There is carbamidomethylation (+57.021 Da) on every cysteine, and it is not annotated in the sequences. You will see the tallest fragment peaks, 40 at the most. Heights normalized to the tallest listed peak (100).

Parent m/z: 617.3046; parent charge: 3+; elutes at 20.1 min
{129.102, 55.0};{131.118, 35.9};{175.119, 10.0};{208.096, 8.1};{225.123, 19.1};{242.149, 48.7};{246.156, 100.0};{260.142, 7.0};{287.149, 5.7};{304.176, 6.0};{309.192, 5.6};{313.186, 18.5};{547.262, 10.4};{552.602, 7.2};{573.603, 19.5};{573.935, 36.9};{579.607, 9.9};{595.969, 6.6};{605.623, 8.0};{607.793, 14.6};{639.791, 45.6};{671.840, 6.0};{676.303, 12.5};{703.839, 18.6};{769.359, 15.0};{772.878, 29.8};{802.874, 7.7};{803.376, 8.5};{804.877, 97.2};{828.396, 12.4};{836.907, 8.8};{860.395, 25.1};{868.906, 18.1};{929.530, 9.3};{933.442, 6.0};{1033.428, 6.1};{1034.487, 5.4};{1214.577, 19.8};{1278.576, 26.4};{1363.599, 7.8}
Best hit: IQAMKPM(ox)TKEEWDAR
How sure: high, 99%
Modifications: oxidation on M7
Calculated monoisotopic mass: 1848.8862 Da
Error: +3.1 ppm
Intensity explained: 73%
Bond coverage: 11 of 14
From protein: ADP-ribosylation factor-like protein 6-interacting protein 4 (ARL6IP4, Q66PJ3)
Position in protein: 166-180
Taxon: Homo sapiens
Stretches of unproven order: P6-M7, K9-E10, W12-D13
What each peak is:
175.12,y1
225.12,b2-NH3
242.15,b2
246.16,y2
260.14,MK internal
313.19,b3
547.26,y4
579.61,y14^3
595.97,parent-CH4SO^3
607.79,y10-CH4SO^2
639.79,y10^2
671.84,y11-CH4SO^2
676.30,y5
703.84,y11^2
769.36,y12^2
772.88,y13-CH4SO^2
802.87,b13^2
803.38,b13^2 isotope
804.88,y13^2
836.91,y14-CH4SO^2
860.40,y14-NH3^2
868.91,y14^2
933.44,y7
1034.49,y8
1214.58,y10-CH4SO
1278.58,y10

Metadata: Taxonomy: Homo sapiens. Protein interactome samples (immunoprecipitation and other strategies) from HEK293T cells, digested and analysed by LC-MS/MS on a Q Exactive. The sample: strain: HEK293T; material: cells. Digestion was done with trypsin. The data were collected using HCD fragmentation.